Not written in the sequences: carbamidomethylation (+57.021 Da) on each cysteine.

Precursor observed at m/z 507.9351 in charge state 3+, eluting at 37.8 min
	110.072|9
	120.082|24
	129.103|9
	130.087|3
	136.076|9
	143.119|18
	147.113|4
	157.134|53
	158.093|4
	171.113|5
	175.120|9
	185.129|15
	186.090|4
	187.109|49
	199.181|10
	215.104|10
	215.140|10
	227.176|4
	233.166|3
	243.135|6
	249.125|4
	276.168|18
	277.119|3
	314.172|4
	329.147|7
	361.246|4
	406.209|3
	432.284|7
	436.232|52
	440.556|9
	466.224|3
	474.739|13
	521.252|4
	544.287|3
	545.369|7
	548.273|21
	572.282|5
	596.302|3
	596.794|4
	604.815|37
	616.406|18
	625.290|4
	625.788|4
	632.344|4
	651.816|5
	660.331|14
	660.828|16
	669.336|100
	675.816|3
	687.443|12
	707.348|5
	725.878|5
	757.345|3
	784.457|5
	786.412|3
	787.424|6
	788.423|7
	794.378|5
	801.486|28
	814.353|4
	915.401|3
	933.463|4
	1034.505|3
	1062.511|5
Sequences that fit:
* AIELFHSYRETR, very strong
Modified residues: none
Formula: C68H104N20O20
Precursor error: +6.5 ppm
Share of listed intensity explained: 53%
Taxon: Homo sapiens
Precursor neutral mass: 1520.783 Da
Ion assignments:
175.120,y1
276.168,y2
406.209,y6++
474.739,y7++
548.273,y8++
604.815,y9++
669.336,y10++
725.878,y11++
185.129,b2
314.172,b3
158.093,y1-NH3
544.287,y4-NH3
707.348,y5-NH3
794.378,y6-NH3
466.224,y7-NH3++
596.302,y9-NH3++
660.331,y10-H2O++
660.828,y10-NH3++
157.134,a2
215.140,IE-CO internal
243.135,IE internal
110.072,imm(H)
120.082,imm(F)
136.076,imm(Y)

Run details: Biological source: Homo sapiens. Peptides were generated by digestion with trypsin. Precursors were fragmented using HCD.